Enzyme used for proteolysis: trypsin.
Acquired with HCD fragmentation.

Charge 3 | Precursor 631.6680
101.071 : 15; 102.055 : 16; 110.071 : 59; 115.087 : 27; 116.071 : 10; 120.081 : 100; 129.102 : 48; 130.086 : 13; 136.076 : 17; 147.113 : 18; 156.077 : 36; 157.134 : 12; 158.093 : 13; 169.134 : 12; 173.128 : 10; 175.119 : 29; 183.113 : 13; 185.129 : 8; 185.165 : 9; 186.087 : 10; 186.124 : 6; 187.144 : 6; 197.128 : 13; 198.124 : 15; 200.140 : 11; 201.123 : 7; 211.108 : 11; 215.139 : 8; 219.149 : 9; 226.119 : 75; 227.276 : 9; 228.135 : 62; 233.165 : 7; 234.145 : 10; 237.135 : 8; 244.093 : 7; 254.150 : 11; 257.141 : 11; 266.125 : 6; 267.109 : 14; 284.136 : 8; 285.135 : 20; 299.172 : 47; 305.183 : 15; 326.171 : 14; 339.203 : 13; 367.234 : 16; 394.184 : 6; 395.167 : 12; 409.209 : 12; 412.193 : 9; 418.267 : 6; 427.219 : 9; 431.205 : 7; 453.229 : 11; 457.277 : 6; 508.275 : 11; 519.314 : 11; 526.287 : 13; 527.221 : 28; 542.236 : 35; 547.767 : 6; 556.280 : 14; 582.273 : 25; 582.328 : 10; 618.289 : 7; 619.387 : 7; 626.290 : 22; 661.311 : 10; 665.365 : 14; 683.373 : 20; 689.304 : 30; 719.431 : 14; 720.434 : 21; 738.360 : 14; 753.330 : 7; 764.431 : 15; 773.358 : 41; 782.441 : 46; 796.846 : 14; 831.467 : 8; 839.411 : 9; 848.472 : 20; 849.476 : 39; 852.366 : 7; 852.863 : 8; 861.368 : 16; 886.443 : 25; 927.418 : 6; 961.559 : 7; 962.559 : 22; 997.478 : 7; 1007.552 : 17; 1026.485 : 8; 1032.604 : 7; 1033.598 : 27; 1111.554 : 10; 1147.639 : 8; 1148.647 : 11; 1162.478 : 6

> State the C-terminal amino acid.
Histidine (H).

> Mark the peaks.
156.077: y1+, 284.136: y2+, 412.193: y3+, 527.221: y4+, 626.290: y5+, 773.358: y6+, 886.443: y7+, 1111.554: y9+, 556.280: y9++, 582.328: b6+, 683.373: b7+, 782.441: b8+, 1007.552: b10+, 266.125: y2-H2O+, 267.109: y2-NH3+, 394.184: y3-H2O+, 395.167: y3-NH3+, 997.478: y8-NH3+, 547.767: y9-NH3++, 120.081: b3-H2O++, 665.365: b7-H2O+, 764.431: b8-H2O+, 101.071: a2+, 326.171: int(PVE), 339.203: int(PQI), 427.219: int(PVET), 526.287: int(PVETV), 102.055: E immonium, 110.071: H immonium

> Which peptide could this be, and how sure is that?
AGKPVETVPQIFVDQQH
Confidence in the match: firm, 99%

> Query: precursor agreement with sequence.
The computed m/z is 631.6670; the error is therefore +1.6 ppm.

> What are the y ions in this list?
y1, y2, y3, y4, y5, y6, y7 and y9.

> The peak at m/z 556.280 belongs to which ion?
The ion observed at m/z 556.280 is y9++. It represents the last 9 residues (PQIFVDQQH), charge 2+.